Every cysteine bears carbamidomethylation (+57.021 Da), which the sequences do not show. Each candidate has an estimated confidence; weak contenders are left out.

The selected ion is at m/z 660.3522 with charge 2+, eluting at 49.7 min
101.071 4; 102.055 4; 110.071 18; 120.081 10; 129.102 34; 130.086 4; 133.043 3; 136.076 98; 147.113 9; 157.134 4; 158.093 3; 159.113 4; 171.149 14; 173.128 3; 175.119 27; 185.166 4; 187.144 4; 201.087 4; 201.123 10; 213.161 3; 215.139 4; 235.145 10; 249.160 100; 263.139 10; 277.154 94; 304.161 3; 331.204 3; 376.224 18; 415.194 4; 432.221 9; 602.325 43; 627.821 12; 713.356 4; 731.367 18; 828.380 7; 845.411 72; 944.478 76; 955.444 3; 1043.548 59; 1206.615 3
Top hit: LYVVNEGIQER (99%)
Monoisotopic mass: 1318.6881 Da
Precursor mass error: +1.3 ppm
Intensity explained: 82%
Protein's organism: Dreissena polymorpha
Observed mass: 1318.690 Da
Termini: one end was not made by the enzyme
Order taken from the database: G7-I8
Peak labels: imm. Q 101.071, imm. E 102.055, imm. Y 136.076, y(1)-NH3 158.093, y(1) 175.119, int YV-CO 235.145, a(2) 249.160, int YV 263.139, b(2) 277.154, y(2) 304.161, b(3) 376.224, y(3)-NH3 415.194, y(3) 432.221, y(5) 602.325, y(6)-H2O 713.356, y(6) 731.367, y(7)-NH3 828.380, y(7) 845.411, y(8) 944.478, y(9) 1043.548, y(10) 1206.615

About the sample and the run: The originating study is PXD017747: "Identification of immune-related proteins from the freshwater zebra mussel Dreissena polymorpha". The sample analysed here came from Dreissena polymorpha. The digest was prepared with trypsin. MS instrument: Q Exactive HF.